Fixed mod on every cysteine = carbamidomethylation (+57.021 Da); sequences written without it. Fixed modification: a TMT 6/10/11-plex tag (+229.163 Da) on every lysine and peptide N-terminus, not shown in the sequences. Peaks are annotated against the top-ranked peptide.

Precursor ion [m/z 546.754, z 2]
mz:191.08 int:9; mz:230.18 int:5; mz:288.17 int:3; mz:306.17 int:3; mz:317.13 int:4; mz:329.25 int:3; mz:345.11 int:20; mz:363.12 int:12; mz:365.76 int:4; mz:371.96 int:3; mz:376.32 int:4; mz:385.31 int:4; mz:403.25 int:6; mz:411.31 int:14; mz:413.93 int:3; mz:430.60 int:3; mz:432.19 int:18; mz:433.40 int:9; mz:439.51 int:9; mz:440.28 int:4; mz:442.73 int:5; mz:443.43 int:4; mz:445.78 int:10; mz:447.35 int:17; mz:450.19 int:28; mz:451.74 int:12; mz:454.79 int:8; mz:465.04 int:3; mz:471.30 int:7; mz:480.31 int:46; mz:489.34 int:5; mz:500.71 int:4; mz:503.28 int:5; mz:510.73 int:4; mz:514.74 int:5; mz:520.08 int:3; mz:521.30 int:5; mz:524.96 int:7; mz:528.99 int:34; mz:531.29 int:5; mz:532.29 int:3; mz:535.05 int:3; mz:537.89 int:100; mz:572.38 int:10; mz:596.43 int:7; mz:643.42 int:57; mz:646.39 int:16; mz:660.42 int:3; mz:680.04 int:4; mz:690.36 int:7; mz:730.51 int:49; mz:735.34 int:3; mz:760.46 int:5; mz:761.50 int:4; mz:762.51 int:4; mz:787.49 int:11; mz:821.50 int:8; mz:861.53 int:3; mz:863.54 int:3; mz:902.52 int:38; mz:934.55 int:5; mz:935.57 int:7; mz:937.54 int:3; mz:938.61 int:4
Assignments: y2+ +GD 191.08, y3+ +D 306.17, y4+ +G 363.12, y5+ +S 450.19, y6+ +A 521.30, b1+ +V 329.25, b2+ +N 443.43, b3+ +E 572.38, b4+ +A 643.42, b5+ +S 730.51, b6+ +G 787.49, b7+ +D 902.52, y3-H2O+ 288.17, y4-H2O+ 345.11, y5-H2O+ 432.19, y6-H2O+ 503.28, prec-H2O++ 537.89
Call: VNEASGDGD
Estimated confidence: secure
Formula: C40[13C]4H70N11[15N]O20; Calculated mass: 1091.4934 Da; Matched intensity: 53%; From protein: m7GpppX diphosphatase (DCPS, Q96C86); Organism: Homo sapiens; Neutral mass: 1091.493 Da; Peptide ends: one end was not made by the enzyme; Order not fixed by the main ion series: G8-D9

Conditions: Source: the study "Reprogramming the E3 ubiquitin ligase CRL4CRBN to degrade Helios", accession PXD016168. Taxon: Homo sapiens. Sample details: run type: fraction series; strain: Jurkat; material: cells; health: T-cell acute lymphoblastic leukemia cell line; time: 4 hours; tmt channels: vehicle (DMSO) x3, ALV1 1 µM, ALV2 1 µM; fraction: 16. Proteins were proteolysed with trypsin. Which instrument and fragmentation? Orbitrap Fusion Lumos and CID. MS2 resolution: low (0.5 m/z tolerance).